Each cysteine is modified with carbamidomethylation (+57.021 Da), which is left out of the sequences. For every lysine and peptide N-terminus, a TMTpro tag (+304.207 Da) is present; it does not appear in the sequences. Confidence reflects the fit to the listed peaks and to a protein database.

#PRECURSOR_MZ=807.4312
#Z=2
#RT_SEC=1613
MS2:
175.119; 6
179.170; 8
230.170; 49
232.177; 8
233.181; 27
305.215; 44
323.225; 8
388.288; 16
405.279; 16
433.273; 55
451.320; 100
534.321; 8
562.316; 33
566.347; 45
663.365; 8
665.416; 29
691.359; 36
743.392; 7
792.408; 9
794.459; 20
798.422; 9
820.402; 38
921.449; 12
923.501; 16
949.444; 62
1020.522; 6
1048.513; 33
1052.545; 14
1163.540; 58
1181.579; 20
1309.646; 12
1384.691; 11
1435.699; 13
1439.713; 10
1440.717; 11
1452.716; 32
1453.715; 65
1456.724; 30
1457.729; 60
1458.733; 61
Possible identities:
1. QEEEEVDK, probability 99%
Elemental formula: C56[13C]14H114N12[15N]4O26
Monoisotopic mass: 1612.8441 Da
Precursor error: +2.3 ppm
Share of listed intensity explained: 61%
Backbone bonds with an ion: 7 of 7
Precursor neutral mass: 1612.848 Da
Order taken from the database: none
Assignments:
- y(1) +K, 451.32
- y(2) +D, 566.35
- y(3) +V, 665.42
- y(4) +E, 794.46
- y(5) +E, 923.50
- y(6) +E, 1052.55
- y(7) +E, 1181.58
- b(1) +Q, 433.27
- b(2) +E, 562.32
- b(3) +E, 691.36
- b(4) +E, 820.40
- b(5) +E, 949.44
- b(6) +V, 1048.51
- b(7) +D, 1163.54
- a(1), 405.28
- a(2), 534.32
- a(3), 663.37
- a(4), 792.41
- a(5), 921.45
- a(6), 1020.52
- p-H2O²⁺, 798.42
- tag ion, 305.22

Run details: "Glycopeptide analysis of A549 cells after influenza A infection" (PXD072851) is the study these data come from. Sample details: organism: Homo sapiens; influenza A virus; strain: A549; material: cells; fraction: F13. Protein cleavage by trypsin. Ions fragmented via HCD.